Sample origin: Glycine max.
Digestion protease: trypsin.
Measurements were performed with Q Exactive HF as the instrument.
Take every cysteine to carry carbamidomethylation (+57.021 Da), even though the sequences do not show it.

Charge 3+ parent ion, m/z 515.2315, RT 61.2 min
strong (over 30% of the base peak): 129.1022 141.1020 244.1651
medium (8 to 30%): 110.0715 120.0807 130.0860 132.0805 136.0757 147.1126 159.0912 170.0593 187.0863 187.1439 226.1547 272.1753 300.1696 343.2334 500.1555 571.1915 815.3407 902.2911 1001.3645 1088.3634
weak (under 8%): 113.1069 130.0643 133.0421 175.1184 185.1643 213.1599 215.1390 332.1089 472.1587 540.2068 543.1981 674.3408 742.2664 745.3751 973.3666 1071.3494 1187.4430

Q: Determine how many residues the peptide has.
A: Residue count: 13.

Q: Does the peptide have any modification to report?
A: Negative.

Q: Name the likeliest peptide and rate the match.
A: LWCSDHASEDVPK
Confidence: very strong, 98%

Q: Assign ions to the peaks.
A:
110.0715: imm H
129.1022: y1-H2O
130.0860: y1-NH3
133.0421: imm C(cam)
147.1126: y1
159.0912: imm W
226.1547: y2-H2O
244.1651: y2
272.1753: a2
300.1696: b2
332.1089: SED internal
343.2334: y3
500.1555: CSDH internal
674.3408: y6
745.3751: y7